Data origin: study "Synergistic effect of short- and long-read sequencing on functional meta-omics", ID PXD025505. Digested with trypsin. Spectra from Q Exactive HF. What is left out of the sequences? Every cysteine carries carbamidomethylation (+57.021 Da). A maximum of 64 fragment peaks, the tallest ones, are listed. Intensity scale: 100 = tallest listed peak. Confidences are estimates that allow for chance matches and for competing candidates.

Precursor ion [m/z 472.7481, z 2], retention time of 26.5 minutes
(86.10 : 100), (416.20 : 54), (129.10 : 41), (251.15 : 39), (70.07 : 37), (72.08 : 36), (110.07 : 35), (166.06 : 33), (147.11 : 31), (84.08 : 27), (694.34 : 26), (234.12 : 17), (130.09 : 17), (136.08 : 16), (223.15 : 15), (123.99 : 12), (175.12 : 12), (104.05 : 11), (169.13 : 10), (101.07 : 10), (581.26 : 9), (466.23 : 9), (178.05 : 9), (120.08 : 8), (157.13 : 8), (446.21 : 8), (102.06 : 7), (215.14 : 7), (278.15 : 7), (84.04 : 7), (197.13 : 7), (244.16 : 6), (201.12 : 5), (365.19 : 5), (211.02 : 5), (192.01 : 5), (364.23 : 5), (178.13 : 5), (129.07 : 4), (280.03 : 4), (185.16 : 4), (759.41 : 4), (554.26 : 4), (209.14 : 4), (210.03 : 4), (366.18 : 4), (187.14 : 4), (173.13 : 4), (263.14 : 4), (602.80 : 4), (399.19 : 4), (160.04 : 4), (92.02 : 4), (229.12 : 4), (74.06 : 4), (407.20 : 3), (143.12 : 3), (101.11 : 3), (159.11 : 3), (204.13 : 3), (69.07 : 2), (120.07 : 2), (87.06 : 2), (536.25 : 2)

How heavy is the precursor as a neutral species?
Neutral mass = 2 × (m/z − 1.00728) = 943.482 Da.

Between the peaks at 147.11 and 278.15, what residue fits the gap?
With a residue mass of 131.04, methionine (M) matches the gap of 131.04.

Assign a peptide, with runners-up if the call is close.
IHLDTSMK
Confidence: confident

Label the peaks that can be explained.
74.06  immonium T
84.08  immonium K-17
86.10  immonium L/I
101.11  immonium K
104.05  immonium M
110.07  immonium H
129.10  y1-18
130.09  y1-17
147.11  y1
201.12  internal-LD-28
223.15  a2
229.12  internal-LD
251.15  b2
278.15  y2
364.23  b3
365.19  y3
366.18  internal-HLD
407.20  y7-18(2+)
416.20  y7(2+)
466.23  y4
581.26  y5
694.34  y6

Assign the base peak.
That peak, m/z 86.10, is immonium L/I: the immonium ion of leucine or isoleucine.